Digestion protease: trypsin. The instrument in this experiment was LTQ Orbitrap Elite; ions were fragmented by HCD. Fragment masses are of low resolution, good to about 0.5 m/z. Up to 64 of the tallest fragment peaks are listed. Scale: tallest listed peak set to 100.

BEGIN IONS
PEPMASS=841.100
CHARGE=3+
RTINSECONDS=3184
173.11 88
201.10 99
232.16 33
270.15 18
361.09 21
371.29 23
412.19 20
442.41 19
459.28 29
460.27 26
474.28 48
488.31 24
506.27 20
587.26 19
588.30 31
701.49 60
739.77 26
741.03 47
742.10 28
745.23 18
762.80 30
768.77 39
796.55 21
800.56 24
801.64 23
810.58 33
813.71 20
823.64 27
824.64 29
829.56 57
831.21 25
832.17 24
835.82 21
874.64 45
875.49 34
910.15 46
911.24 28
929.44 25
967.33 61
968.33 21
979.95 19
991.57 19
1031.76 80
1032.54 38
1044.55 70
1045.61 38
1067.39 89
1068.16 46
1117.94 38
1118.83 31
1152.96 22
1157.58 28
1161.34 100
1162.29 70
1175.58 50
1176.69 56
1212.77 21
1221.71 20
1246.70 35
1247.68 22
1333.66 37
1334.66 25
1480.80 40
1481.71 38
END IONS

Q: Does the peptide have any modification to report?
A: None to report.

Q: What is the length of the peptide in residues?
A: Peptide length = 24 residues.

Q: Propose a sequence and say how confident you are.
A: VTSTAENASTAIEEISKTIDEIAK (0.99)

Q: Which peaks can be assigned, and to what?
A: 1161.34: y22^2, 201.10: b2, 1067.39: y20^2, 173.11: a2, 1031.76: y19^2 or b20^2, 967.33: y18^2, 910.15: y17^2, 874.64: y16^2, 1117.94: y21^2 or y10, 1246.70: y11, 459.28: y8^2 or y12^3, 831.21: y15^2, 371.29: b4-H2O, 1152.96: b22^2, 1247.68: y11 iso1, 442.41: y4-H2O or b5-H2O, 745.23: y13^2, 270.15: b3-H2O

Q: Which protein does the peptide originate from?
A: Methyl-accepting chemotaxis sensory transducer (Ccel_2179, B8I488, Ruminiclostridium cellulolyticum), residues 125 to 148.

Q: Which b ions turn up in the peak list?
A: b2 and b22.